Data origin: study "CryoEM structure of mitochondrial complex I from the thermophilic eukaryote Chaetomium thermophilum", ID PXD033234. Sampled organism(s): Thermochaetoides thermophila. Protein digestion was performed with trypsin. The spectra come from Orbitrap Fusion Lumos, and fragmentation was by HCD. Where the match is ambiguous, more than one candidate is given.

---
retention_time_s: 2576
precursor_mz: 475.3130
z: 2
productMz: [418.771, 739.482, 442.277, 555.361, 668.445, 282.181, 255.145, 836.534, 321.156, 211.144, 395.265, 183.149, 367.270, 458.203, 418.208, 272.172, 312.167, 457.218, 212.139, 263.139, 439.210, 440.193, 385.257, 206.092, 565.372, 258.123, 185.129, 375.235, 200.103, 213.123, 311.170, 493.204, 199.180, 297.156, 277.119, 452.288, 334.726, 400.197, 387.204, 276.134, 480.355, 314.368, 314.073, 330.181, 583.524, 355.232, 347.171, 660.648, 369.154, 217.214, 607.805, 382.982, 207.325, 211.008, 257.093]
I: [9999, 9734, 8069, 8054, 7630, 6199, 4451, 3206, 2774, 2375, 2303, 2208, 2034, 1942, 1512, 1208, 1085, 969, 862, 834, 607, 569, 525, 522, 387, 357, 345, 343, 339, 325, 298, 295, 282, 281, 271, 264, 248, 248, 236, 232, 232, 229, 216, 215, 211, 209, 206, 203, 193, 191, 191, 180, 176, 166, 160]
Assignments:
  272.172 y2
  385.257 y3
  442.277 y4
  555.361 y5
  668.445 y6
  334.726 y6 2+
  739.482 y7
  836.534 y8
  418.771 y8 2+
  211.144 b2
  282.181 b3
  395.265 b4
  565.372 b6
  255.145 y2-NH3
  183.149 a2
  367.270 a4
  185.129 AL internal
  355.232 ALIG internal
  452.288 PALIG internal
Candidate peptides:
- LPALIGIPR (confidence 99%)
Modifications: none
Formula: C45H80N12O10
Monoisotopic mass: 948.6120 Da
Mass error: -0.6 ppm
Intensity explained: 79%
From protein: Uncharacterized protein (CTHT_0018780, G0S2X0)
Protein positions: 224-232
Species: Chaetomium thermophilum
Residues the ladder does not order: P8-R9